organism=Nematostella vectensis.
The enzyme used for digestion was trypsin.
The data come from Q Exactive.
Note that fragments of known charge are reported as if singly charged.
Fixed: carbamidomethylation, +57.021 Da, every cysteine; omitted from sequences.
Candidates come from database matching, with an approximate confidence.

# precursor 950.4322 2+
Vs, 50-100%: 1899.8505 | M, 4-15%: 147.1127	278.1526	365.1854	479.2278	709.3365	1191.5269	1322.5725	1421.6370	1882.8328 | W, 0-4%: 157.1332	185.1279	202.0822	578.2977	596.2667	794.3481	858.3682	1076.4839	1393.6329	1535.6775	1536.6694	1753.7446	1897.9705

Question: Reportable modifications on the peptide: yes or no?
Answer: None.

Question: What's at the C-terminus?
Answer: Residue: lysine (K).

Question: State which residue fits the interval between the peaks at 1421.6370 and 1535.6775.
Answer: Measured gap 114.0405 versus residue mass 114.0429: a match to asparagine (N).

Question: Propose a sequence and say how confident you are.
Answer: {"LAEQAERYDDMVNSMK": 0.99}

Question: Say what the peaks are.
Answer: 147.1127 y1; 278.1526 y2; 365.1854 y3; 479.2278 y4; 578.2977 y5; 709.3365 y6; 858.3682 y14 2+; 185.1279 b2; 1191.5269 b10; 596.2667 b10 2+; 1322.5725 b11; 1421.6370 b12; 1535.6775 b13; 1753.7446 b15; 157.1332 a2; 1393.6329 a12; 1899.8505 parent; 1536.6694 b13 M+1